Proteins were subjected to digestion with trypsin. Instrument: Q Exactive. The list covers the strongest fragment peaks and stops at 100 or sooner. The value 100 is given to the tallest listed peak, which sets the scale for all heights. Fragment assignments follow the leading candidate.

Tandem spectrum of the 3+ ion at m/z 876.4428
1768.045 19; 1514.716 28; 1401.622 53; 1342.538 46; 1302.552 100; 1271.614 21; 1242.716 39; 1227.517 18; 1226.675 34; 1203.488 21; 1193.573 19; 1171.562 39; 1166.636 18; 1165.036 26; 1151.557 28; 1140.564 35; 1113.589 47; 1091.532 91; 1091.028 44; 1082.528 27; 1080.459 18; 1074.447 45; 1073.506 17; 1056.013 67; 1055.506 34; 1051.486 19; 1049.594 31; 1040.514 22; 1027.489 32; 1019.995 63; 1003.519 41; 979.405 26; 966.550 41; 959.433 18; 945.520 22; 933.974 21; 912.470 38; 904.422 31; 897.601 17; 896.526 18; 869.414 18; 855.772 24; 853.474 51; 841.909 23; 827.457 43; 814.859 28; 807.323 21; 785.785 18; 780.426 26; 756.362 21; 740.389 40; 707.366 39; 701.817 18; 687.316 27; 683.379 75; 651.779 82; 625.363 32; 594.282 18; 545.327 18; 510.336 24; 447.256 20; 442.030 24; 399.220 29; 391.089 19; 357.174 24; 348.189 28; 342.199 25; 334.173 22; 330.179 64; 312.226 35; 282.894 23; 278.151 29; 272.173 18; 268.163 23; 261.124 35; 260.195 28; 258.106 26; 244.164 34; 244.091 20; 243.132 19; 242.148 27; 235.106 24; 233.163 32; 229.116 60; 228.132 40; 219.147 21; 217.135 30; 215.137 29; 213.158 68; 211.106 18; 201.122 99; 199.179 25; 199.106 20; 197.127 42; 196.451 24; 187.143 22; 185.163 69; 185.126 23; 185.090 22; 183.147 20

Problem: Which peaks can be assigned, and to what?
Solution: 260.195 y2 +IK, 187.143 y3²⁺ +L, 510.336 y4 +H, 625.363 y5 +D, 740.389 y6 +D, 853.474 y7 +L, 966.550 y8 +L, 1113.589 y9 +M[Oxidation], 1226.675 y10 +L, 229.116 b2 +VE, 912.470 b8, 1302.552 b11 +C[Carbamidomethyl]DD, 651.779 b11²⁺, 1401.622 b12 +V, 1514.716 b13 +L, 1049.594 y9-CH4SO, 211.106 b2-H2O, 334.173 b6-NH3²⁺, 201.122 a2, 342.199 LLD internal, 391.089 C[Carbamidomethyl]DD internal

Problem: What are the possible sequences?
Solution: VEGELRDIC[Carbamidomethyl]DDVLM[Oxidation]LLDDHLIK
Conf.: 99%
Lower-ranked matches: none

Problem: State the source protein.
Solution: 14-3-3 domain-containing protein (ywhaq, A0A671YPV9), residues 99 to 120.

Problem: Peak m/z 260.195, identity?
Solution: The signal at m/z 260.195 is annotated y2: the last 2 residues (IK), charge 1+.

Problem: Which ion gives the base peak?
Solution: The ion b11 gives the peak at m/z 1302.552; it corresponds to the first 11 residues (VEGELRDICDD), charge 1+.